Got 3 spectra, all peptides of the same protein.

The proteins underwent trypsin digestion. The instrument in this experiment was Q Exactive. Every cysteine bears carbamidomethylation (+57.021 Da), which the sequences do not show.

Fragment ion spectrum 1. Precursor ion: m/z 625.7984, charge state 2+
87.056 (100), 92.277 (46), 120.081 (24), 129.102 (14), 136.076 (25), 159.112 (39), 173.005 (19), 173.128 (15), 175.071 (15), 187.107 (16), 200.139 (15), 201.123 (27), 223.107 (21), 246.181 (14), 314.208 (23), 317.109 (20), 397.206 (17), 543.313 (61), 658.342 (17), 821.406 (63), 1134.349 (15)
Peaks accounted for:
  87.056 immonium N
  129.102 y1-H2O
  136.076 immonium Y
  175.071 a2
  246.181 y2
  317.109 b3
  397.206 internal PAEV
  543.313 y5
  658.342 y6
  821.406 y7
Call: DSNIYDPAEVK
Estimated confidence: 0.99
Other candidates: none

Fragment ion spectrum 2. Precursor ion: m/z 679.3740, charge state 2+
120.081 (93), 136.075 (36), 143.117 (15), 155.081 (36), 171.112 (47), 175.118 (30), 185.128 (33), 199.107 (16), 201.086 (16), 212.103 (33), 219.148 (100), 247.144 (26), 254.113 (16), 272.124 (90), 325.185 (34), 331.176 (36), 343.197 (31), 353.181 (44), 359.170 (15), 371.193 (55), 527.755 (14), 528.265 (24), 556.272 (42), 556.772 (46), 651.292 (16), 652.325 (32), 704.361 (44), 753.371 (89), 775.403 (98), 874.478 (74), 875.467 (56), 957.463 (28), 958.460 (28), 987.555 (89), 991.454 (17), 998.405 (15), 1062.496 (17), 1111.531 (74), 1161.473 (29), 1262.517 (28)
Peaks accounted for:
  175.118 y1
  201.086 b2
  254.113 b3-H2O
  272.124 b3
  343.197 a4
  353.181 b4-H2O
  371.193 b4
  704.361 y7
  775.403 y8
  874.478 y9
  987.555 y10
Call: EAAVLVANSGSALR
Estimated confidence: 0.99
Other candidates: none
Probably co-isolated: FVGPGFTTTSTSR, 2+, precursor 679.34. Ions: b2 247.144, y6 652.325, y7 753.371, y9 957.463, y11 1111.531

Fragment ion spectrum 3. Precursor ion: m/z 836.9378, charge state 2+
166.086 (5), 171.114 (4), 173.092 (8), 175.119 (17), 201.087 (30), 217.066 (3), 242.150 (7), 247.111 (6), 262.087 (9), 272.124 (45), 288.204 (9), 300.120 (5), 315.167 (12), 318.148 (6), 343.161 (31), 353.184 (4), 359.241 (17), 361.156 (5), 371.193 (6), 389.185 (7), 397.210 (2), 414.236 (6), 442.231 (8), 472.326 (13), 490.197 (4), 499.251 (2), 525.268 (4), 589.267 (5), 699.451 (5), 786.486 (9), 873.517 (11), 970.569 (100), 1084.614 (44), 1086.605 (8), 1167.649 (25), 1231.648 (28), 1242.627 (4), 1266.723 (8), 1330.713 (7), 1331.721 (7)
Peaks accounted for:
  171.114 internal AV
  173.092 a2
  175.119 y1
  201.087 b2
  242.150 internal AAV
  247.111 internal VM[+15.9949]
  262.087 internal M[+15.9949]N
  272.124 b3
  288.204 y2
  315.167 a4
  318.148 internal AVM[+15.9949]
  343.161 b4
  359.241 y3
  361.156 internal VM[+15.9949]N
  371.193 internal EAAV
  389.185 internal AAVM[+15.9949]
  414.236 a5
  442.231 b5
  472.326 y4
  499.251 internal PSSNI
  525.268 b6-CH4SO
  589.267 b6
  699.451 y6
  786.486 y7
  873.517 y8
  970.569 y9
  1084.614 y10
  1167.649 y11-CH4SO
  1231.648 y11
  1266.723 y12-CH4SO
  1330.713 y12
  1331.721 y12 M+1
Call: AEAAVM[+15.9949]NPSSNILALR
Estimated confidence: 0.99
Other candidates: none

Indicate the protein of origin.
Clathrin heavy chain (CHC, B8C8U9, Thalassiosira pseudonana).